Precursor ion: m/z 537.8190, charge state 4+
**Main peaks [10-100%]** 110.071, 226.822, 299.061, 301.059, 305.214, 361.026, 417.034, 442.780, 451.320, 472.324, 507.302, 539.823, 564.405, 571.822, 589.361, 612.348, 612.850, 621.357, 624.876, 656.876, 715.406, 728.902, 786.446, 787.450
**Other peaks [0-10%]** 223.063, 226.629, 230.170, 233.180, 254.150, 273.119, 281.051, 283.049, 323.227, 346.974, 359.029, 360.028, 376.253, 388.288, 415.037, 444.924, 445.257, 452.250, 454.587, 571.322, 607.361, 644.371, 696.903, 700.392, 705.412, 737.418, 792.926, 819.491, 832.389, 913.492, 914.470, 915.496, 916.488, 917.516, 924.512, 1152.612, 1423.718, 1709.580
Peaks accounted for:
451.320	y_1
564.405	y_2
452.250	b_1
442.780	b_2^2
507.302	b_3^2
571.822	b_4^2
621.357	b_5^2
656.876	b_6^2
700.392	b_7^2
728.902	b_8^2
792.926	b_9^2
819.491	y_5-NH3
612.348	b_5-H2O^2
273.119	int(SGQ)
305.214	tag ion
612.850	b_5-H2O^2 M+1
Best hit: (+304.21)-M(+15.99)K(+304.21)EEVASGQIK(+304.21)
Confidence: very high
Modified residues: a TMTpro tag on the N-terminus, oxidation on M1, a TMTpro tag on K2 and a TMTpro tag on K11
Molecular formula: C75[13C]21H165N17[15N]6O28S
Precursor error: +1.3 ppm
Share of listed intensity explained: 47%
Backbone bonds with an ion: 10 of 10
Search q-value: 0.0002
Observed mass: 2147.247 Da
Order not fixed by the main ion series: none

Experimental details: Protein digestion was performed with trypsin. Instrument used: Orbitrap Fusion Lumos.